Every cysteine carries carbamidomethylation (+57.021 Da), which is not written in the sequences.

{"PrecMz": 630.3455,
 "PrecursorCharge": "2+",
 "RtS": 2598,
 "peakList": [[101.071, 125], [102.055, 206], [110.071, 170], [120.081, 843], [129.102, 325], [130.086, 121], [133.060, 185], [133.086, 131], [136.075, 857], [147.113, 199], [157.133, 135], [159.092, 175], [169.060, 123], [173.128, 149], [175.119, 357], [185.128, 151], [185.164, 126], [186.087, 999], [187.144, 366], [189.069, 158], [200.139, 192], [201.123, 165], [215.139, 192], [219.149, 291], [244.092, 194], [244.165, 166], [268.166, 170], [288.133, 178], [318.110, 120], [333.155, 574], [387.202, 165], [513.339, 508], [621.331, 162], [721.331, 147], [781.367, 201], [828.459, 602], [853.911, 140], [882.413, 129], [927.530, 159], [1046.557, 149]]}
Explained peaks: 147.113 -> y(1) | 513.339 -> y(5) | 828.459 -> y(7) | 927.530 -> y(8) | 186.087 -> b(2) | 333.155 -> b(3) | 129.102 -> y(1)-18 | 130.086 -> y(1)-17 | 169.060 -> b(2)-17 | 621.331 -> precursor-18^2 | 268.166 -> internal-PAV | 102.055 -> E immonium | 120.081 -> F immonium | 159.092 -> W immonium
Interpretation: ANFVWEPAVVK
Reliability: near certain, 99%
Alternative assignments: none found
Modifications: none
Formula: C61H90N14O15
Theoretical neutral mass: 1258.6710 Da
Precursor mass error: +4.3 ppm
Share of listed intensity explained: 49%
Backbone bonds with an ion: 5 of 10
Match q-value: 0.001
Source protein: T-complex protein 1 subunit eta (CCT7, Q9SF16)
Protein positions: 495-505
Species: Arabidopsis thaliana
Cleavage: one end was not made by the enzyme
Residues whose order the peaks leave open: A1-N2, W5-E6, P7-V10

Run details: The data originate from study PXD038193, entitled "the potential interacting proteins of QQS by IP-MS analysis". The analysed material came from Arabidopsis thaliana. Sample conditions: material: anthers; time: flower stage 12-15; genotype: QQS overexpression (35S:QQS-GFP); extract: anti-GFP immunoprecipitation. The protein sample was treated with trypsin for digestion. Instrument and fragmentation method: LTQ, HCD.